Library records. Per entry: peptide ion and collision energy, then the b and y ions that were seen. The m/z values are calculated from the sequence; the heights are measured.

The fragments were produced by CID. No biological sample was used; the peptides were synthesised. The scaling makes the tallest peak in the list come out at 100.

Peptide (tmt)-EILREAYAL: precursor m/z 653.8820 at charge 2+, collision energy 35
203.139 2 y2
359.213 16 b1
366.202 1 y3
371.245 11 b4(2+)
435.766 13 b5(2+)
471.285 14 b6(2+)
472.297 15 b2
474.779 6 y8(2+)
552.816 59 b7(2+)
566.282 6 y5
585.381 16 b3
588.335 100 b8(2+)
722.383 6 y6
741.482 3 b4
835.467 13 y7
870.525 1 b5
941.562 6 b6
948.551 21 y8
1104.625 6 b7
1175.662 3 b8

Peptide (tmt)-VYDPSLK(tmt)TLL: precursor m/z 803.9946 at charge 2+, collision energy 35
329.239 7 b1
492.302 6 b2
607.329 97 b3
631.381 8 b7(2+)
681.905 12 b8(2+)
703.492 4 y4
738.447 21 b9(2+)
816.576 2 y5
903.608 1 y6
904.498 2 b6
1000.660 100 y7
1115.687 6 y8
1278.751 13 y9

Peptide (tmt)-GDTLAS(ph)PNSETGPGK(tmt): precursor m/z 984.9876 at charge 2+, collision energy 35
287.192 1 b1
376.276 23 y1
402.219 23 b2
433.297 4 y2
503.266 8 b3
530.350 15 y3
558.298 2 y9(2+)
587.371 19 y4
616.350 19 b4
641.798 3 y10(2+)
677.316 3 y11(2+)
687.387 24 b5
688.419 33 y5
733.858 6 y12(2+)
784.382 4 y13(2+)
817.462 9 y6
841.895 4 y14(2+)
854.386 11 b6
904.494 32 y7
951.439 12 b7
1018.537 3 y8
1065.482 9 b8
1115.589 100 y9
1152.514 1 b9
1281.556 4 b10
1282.588 10 y10
1353.625 7 y11
1382.604 2 b11
1439.625 6 b12
1466.709 4 y12
1567.757 6 y13
1593.699 3 b14
1682.784 3 y14

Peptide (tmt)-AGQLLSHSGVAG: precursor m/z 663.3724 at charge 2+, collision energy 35
301.207 1 b1
390.198 1 y5
468.777 3 b7(2+)
486.287 2 b3
512.293 21 b8(2+)
513.272 5 y11(2+)
527.257 4 y6
540.804 36 b9(2+)
590.338 100 b10(2+)
599.371 6 b4
614.289 15 y7
625.856 83 b11(2+)
712.456 18 b5
727.373 2 y8
799.488 11 b6
936.546 9 b7
1025.537 2 y11

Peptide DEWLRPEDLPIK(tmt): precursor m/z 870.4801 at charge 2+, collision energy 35
376.276 22 y1
431.156 1 b3
463.722 3 b7(2+)
472.287 2 y6(2+)
489.360 5 y2
544.240 2 b4
586.413 20 y3
598.864 2 y8(2+)
626.304 1 b10(2+)
655.406 4 y9(2+)
682.846 6 b11(2+)
699.497 100 y4
700.341 34 b5
748.445 35 y10(2+)
797.394 7 b6
812.967 3 y11(2+)
814.524 17 y5
926.437 5 b7
943.566 2 y6
1040.619 80 y7
1041.464 44 b8
1154.548 4 b9
1251.600 1 b10
1309.804 4 y9
1364.684 10 b11

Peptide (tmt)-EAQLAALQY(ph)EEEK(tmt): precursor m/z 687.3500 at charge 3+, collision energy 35
317.684 1 y3(2+)
359.213 4 b1
376.276 70 y1
430.250 6 b2
503.720 9 y5(2+)
505.318 36 y2
558.308 25 b3
567.750 31 y6(2+)
624.292 44 y7(2+)
634.361 43 y3
659.810 86 y8(2+)
671.393 25 b4
695.329 3 y9(2+)
742.430 27 b5
751.871 3 y10(2+)
763.404 27 y4
813.467 100 b6
815.900 12 y11(2+)
851.419 5 y12(2+)
926.551 42 b7
1006.433 33 y5
1054.609 18 b8
1134.492 6 y6
1247.576 1 y7
1297.639 3 b9
1426.682 1 b10

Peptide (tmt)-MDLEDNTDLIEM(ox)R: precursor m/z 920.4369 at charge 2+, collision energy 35
476.238 57 b2
677.365 43 y5
718.364 29 b4
833.391 100 b5
893.440 14 y7
1007.483 43 y8
1163.509 100 b8
1364.636 14 y11
1518.719 43 b11

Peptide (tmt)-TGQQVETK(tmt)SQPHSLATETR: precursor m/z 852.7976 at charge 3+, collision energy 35
276.167 18 y2
331.218 5 b1
388.239 3 b2
405.209 3 y3
506.257 5 y4
516.298 8 b3
577.294 8 y5
613.810 3 y11(2+)
644.357 18 b4
665.890 26 b8(2+)
690.378 10 y6
709.406 21 b9(2+)
743.425 15 b5
773.435 100 b10(2+)
777.410 23 y7
792.439 8 y12(2+)
821.962 54 b11(2+)
842.963 10 y13(2+)
872.468 18 b6
890.491 26 b12(2+)
907.484 13 y14(2+)
914.469 10 y8
934.007 10 b13(2+)
957.018 15 y15(2+)
973.515 5 b7
990.549 15 b14(2+)
1011.522 74 y9
1021.047 8 y16(2+)
1026.068 23 b15(2+)
1076.592 8 b16(2+)
1085.077 3 y17(2+)
1113.587 23 y18(2+)
1139.580 8 y10
1141.113 44 b17(2+)
1191.637 31 b18(2+)
1226.612 13 y11
1330.773 3 b8
1545.864 8 b10

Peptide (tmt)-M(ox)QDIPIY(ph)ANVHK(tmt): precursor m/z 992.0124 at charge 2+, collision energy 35
376.276 3 y1
377.206 1 b1
513.335 2 y2
612.403 1 y3
620.291 10 b3
733.375 10 b4
943.512 100 b6
1040.513 1 y6
1153.597 3 y7
1250.650 14 y8
1363.734 8 y9

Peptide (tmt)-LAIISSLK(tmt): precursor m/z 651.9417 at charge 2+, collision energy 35
343.254 50 b1
376.276 38 y1
414.291 67 b2
489.360 20 y2
527.375 100 b3
576.392 35 y3
640.460 57 b4
663.424 82 y4
727.492 28 b5
776.508 98 y5
814.524 9 b6
889.592 49 y6
927.608 8 b7
960.629 69 y7

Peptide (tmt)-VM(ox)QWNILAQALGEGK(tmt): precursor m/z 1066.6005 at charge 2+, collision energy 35
329.239 12 b1
376.276 11 y1
433.297 65 y2
476.274 10 b2
558.335 1 y9(2+)
562.340 16 y3
604.333 11 b3
619.361 81 y4
732.445 55 y5
764.938 2 y12(2+)
790.412 16 b4
803.482 65 y6
902.485 5 y14(2+)
904.455 26 b5
931.541 49 y7
1002.578 100 y8
1017.539 47 b6
1115.662 80 y9
1130.623 43 b7
1201.660 27 b8
1228.746 26 y10
1329.719 20 b9
1342.789 36 y11
1400.756 18 b10
1513.840 23 b11
1528.869 19 y12
1570.861 3 b12
1656.927 8 y13
1699.904 15 b13
1756.925 6 b14
1803.963 8 y14

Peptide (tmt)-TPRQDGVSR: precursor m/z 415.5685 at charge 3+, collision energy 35
131.579 6 y2(2+)
175.119 39 y1
262.151 33 y2
331.218 2 b1
361.219 44 y3
409.217 3 y7(2+)
428.271 6 b2
442.743 55 b6(2+)
492.277 86 b7(2+)
533.268 17 y5
535.793 100 b8(2+)
884.479 6 b6
983.547 2 b7

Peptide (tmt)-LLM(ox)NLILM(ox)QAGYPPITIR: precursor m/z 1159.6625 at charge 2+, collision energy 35
389.251 7 y3
456.338 7 b2
696.440 100 y6
830.501 13 b5
859.504 13 y7
916.525 27 y8
943.585 20 b6
987.562 13 y9
988.539 27 y17(2+)
1056.669 20 b7
1115.621 27 y10
1203.704 7 b8
1262.656 13 y11
1375.740 20 y12
1402.800 7 b10
1488.824 7 y13
1622.885 27 b12
1715.951 7 y15